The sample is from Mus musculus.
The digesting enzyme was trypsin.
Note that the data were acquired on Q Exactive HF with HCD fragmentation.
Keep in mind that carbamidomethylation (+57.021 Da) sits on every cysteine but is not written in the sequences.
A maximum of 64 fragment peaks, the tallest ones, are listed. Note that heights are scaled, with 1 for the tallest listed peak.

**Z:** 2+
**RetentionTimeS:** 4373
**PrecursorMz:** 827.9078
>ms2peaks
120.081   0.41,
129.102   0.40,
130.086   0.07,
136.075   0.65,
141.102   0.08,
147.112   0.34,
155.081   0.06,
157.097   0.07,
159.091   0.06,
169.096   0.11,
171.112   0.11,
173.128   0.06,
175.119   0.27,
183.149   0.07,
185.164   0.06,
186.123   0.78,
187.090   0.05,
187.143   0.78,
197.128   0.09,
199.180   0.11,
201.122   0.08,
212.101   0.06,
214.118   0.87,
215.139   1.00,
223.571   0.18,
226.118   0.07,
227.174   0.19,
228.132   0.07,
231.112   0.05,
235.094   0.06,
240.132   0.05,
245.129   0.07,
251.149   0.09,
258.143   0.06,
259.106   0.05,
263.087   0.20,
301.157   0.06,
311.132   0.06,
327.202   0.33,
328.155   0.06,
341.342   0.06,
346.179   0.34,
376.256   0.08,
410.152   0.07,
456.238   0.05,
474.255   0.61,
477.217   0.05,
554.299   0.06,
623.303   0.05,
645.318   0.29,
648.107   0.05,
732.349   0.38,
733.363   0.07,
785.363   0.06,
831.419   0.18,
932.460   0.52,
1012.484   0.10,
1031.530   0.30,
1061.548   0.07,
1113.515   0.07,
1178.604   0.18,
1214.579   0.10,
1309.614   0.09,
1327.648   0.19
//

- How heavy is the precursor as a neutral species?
  Neutral mass = 2 × (m/z − 1.00728) = 1653.801 Da.

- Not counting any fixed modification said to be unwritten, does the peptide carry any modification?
  None to report.

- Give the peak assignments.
  y1 +K at 147.112, y4 +PTE at 474.255, y6 +GN at 645.318, y7 +S at 732.349, y8 +V at 831.419, y9 +T at 932.460, y10 +V at 1031.530, y11 +F at 1178.604, b2 +TL at 215.139, b3 +M at 346.179, b4 +M at 477.217, y1-H2O at 129.102, y1-NH3 at 130.086, y2-H2O at 258.143, y4-H2O at 456.238, b2-H2O at 197.128, a2 at 187.143, int VT-CO at 173.128, int VT at 201.122, int NP at 212.101, int MM-CO at 235.094, int LM at 245.129, int MM at 263.087, int MMF at 410.152, immonium F at 120.081

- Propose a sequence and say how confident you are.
  TLMMFVTVSGNPTEK
Chance of being right: 99%

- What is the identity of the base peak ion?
  At m/z 215.139 the ion is b2, which denotes the first 2 residues (TL), charge 1+.

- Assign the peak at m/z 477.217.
  Peak m/z 477.217 -> b4: the first 4 residues (TLMM), charge 1+.

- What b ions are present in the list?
  b2, b3 and b4.